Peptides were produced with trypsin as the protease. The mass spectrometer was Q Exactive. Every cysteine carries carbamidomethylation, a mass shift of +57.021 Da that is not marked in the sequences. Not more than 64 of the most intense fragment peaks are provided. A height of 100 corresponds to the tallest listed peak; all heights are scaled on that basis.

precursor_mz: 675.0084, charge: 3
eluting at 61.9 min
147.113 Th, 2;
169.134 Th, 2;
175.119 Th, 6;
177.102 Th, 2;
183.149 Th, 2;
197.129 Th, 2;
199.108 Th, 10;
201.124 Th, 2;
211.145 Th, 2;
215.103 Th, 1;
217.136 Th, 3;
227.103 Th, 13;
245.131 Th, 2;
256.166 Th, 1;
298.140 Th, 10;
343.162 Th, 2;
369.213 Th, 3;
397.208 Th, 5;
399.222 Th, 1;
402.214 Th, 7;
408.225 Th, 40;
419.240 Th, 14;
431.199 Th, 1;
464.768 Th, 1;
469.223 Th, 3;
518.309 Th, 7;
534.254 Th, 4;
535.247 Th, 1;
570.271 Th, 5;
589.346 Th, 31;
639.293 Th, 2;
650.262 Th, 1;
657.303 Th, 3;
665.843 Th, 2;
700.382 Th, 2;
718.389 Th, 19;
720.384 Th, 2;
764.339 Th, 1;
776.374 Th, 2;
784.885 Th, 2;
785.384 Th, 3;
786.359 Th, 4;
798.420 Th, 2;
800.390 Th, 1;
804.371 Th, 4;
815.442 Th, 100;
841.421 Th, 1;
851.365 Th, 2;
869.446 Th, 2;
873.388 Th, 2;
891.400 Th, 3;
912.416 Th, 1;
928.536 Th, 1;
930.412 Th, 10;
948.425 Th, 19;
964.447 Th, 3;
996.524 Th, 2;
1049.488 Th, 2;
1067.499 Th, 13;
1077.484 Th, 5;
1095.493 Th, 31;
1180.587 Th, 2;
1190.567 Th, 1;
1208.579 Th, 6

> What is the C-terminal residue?
R (arginine).

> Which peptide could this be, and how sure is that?
MLSHTSFSGFIPEAVPFR, 0.99

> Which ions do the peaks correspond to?
- 175.119: y1
- 419.240: y3
- 518.309: y4
- 589.346: y5
- 718.389: y6
- 815.442: y7
- 408.225: y7++
- 464.768: y8++
- 245.131: b2
- 469.223: b4
- 570.271: b5
- 657.303: b6
- 804.371: b7
- 891.400: b8
- 948.425: b9
- 1095.493: b10
- 1208.579: b11
- 402.214: y3-NH3
- 700.382: y6-H2O
- 798.420: y7-NH3
- 399.222: y7-H2O++
- 639.293: b6-H2O
- 786.359: b7-H2O
- 873.388: b8-H2O
- 930.412: b9-H2O
- 1077.484: b10-H2O
- 1190.567: b11-H2O
- 217.136: a2
- 776.374: a7
- 1067.499: a10
- 1180.587: a11
- 169.134: int VP-CO
- 183.149: int IP-CO
- 197.129: int VP
- 199.108: int PE-CO
- 201.124: int LS
- 211.145: int IP
- 227.103: int PE
- 298.140: int PEA
- 397.208: int PEAV